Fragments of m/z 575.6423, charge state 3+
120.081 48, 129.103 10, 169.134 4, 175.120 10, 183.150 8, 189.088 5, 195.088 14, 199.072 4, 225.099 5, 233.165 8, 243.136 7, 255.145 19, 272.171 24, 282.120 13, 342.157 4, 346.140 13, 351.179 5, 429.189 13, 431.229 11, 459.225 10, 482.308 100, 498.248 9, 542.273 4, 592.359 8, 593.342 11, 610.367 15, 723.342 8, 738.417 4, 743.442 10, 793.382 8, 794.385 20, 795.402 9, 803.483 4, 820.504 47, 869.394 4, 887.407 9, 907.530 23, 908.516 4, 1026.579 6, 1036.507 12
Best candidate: ESFLFGHSPIQPLPR [0.90]
PTMs: none
Elemental formula: C81H121N21O21
Share of listed intensity explained: 72%
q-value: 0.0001
Neutral mass: 1723.905 Da
Order not shown by the fragments: E1-H7, P9-I10, P12-L13
Fragment ions: 120.081 F immonium, 175.120 y1, 189.088 a2, 195.088 internal GH, 199.072 b2-H2O, 225.099 internal HS, 255.145 y2-NH3, 272.171 y2, 282.120 internal GHS, 342.157 internal FGH, 346.140 b3-H2O, 429.189 internal FGHS, 459.225 b4-H2O, 482.308 y4, 593.342 y5-NH3, 610.367 y5, 803.483 y7-NH3, 820.504 y7, 887.407 b8-H2O, 907.530 y8, 1026.579 y9-H2O

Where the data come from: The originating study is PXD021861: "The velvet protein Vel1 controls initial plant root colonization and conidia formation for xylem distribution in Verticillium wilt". The sample analysed here came from Verticillium dahliae JR2. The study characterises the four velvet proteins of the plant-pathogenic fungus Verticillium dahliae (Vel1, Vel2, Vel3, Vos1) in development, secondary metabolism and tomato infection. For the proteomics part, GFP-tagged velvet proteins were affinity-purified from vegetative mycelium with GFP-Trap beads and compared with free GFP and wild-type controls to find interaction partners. The digesting enzyme was trypsin. Instrument of acquisition: Q Exactive HF. Note that fragments of known charge are reported as if singly charged.